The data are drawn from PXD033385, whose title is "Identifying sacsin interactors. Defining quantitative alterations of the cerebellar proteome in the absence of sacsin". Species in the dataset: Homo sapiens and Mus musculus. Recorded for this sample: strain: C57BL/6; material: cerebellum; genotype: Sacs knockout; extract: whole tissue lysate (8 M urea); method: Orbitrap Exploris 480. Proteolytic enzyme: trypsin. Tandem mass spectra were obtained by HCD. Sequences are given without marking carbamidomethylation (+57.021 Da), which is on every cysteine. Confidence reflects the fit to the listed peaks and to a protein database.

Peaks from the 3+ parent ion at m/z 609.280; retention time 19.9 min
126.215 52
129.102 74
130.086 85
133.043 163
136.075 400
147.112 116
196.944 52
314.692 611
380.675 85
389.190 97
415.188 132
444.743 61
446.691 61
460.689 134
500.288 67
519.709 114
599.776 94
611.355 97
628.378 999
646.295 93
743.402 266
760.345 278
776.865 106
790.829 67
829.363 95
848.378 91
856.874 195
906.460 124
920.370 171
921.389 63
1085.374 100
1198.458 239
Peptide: ICRESNCYDPERVK
Reliability: firm
Could also be: nothing close
Theoretical neutral mass: 1824.8247 Da | Matched intensity: 80% | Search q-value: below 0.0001
Labelled peaks:
628.378: y5
314.692: y5^2
136.075: Imm-Y
760.345: b6
743.402: y6
1198.458: b9
856.874: y13^2
920.370: b7
133.043: Imm-C(cam)
460.689: b7^2
906.460: y7
147.112: y1
776.865: y12^2
611.355: y5-17
646.295: b5
130.086: y1-17
380.675: b6^2
129.102: y1-18
790.829: b12^2